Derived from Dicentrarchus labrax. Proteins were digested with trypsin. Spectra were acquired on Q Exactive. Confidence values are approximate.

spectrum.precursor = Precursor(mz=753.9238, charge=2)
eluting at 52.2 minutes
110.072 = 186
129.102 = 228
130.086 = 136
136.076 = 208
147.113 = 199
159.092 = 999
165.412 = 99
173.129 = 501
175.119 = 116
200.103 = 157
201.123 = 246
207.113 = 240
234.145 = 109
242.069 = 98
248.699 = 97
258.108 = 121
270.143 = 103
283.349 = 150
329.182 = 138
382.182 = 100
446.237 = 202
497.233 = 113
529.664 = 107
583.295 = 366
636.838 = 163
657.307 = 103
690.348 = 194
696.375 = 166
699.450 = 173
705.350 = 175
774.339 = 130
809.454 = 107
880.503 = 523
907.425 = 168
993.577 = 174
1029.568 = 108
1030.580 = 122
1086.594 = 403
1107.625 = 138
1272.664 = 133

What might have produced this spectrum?
* SLQANIALIHNNAK	0.99

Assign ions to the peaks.
110.072 [imm(H)], 129.102 [y1-18], 130.086 [y1-17], 147.113 [y1], 173.129 [a2], 200.103 [int(QA)], 201.123 [b2], 329.182 [b3], 446.237 [y4], 497.233 [b5-17], 583.295 [y5], 636.838 [b12-17(2+)], 696.375 [y6], 809.454 [y7], 880.503 [y8], 993.577 [y9], 1107.625 [y10], 1272.664 [b12-17]